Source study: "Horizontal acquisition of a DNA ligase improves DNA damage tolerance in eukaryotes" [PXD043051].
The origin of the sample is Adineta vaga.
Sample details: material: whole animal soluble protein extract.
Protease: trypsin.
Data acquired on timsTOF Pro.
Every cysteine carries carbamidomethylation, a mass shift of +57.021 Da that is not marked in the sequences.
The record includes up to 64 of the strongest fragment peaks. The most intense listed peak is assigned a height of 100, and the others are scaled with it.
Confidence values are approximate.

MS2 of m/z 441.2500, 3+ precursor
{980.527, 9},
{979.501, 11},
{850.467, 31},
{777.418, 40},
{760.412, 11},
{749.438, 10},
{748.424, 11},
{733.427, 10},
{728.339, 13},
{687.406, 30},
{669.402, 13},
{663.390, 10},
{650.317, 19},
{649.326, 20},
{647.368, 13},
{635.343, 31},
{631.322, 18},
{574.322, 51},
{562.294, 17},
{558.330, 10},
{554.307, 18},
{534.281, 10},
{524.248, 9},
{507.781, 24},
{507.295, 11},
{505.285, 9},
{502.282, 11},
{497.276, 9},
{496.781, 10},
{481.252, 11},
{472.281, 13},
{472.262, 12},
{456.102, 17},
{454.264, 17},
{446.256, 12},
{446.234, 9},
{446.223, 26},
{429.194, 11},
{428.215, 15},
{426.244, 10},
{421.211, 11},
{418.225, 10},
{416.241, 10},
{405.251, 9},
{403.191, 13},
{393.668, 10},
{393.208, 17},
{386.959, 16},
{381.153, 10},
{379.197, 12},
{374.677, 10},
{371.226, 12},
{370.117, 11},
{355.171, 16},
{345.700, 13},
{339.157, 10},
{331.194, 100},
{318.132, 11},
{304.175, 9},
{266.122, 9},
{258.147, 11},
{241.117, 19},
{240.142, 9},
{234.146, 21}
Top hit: TLKEYLKDPSK
Match confidence: 99%
Runners-up: -
PTMs: none | Monoisotopic mass: 1320.7289 Da | Error: -0.6 ppm | Matched intensity: 43% | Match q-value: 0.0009 | Neutral mass: 1320.728 Da
Fragment annotation: y2 = 234.146, KE internal = 258.147, y3 = 331.194, YLK internal = 405.251, KEY internal = 421.211, y4-H2O = 428.215, y4-NH3 = 429.194, y4 = 446.223, b4-H2O = 454.264, b4 = 472.281, y8-H2O++ = 481.252, y9++ = 554.307, y5 = 574.322, b5 = 635.343, y6-H2O = 669.402, y6 = 687.406, b6 = 748.424, y7 = 850.467, y8 = 979.501